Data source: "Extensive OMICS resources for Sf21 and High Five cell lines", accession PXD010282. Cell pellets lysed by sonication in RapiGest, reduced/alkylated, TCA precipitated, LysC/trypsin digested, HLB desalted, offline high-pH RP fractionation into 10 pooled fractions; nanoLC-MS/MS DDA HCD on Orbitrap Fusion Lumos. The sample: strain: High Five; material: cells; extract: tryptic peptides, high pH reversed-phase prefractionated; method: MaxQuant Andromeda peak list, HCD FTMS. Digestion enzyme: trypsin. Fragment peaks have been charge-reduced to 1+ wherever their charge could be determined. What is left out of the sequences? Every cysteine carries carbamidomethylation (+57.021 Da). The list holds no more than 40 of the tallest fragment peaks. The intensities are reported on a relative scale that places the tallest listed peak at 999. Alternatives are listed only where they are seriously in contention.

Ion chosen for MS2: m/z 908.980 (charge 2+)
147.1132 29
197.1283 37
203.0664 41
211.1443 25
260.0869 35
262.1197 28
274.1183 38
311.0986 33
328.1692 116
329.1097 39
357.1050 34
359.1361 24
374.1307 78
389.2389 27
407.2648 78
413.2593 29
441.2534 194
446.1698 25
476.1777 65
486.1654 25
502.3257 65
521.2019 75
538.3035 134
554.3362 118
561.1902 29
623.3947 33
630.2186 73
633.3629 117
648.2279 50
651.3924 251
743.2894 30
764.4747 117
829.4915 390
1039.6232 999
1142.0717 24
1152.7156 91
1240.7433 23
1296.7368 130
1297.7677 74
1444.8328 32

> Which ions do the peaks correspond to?
147.1132,y1
389.2389,y3
502.3257,y4
633.3629,y5
829.4915,y7
1039.6232,y9
1152.7156,y10
1296.7368,y12
203.0664,b2
260.0869,b3
374.1307,b4
521.2019,b5
357.1050,b4-NH3
561.1902,b6-NH3
648.2279,b7-NH3
197.1283,int PV
211.1443,int IP
262.1197,int NF
328.1692,int PVM
407.2648,int PLPV
441.2534,int LPVM
538.3035,int PLPVM
554.3362,int PVMLI
651.3924,int PLPVML

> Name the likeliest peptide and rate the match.
- SDGNFGSIPLPVMLIEK (0.99)

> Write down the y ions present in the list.
y1, y3, y4, y5, y7, y9, y10 and y12.

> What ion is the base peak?
m/z 1039.6232 = y9; the last 9 residues (PLPVMLIEK), charge 1+.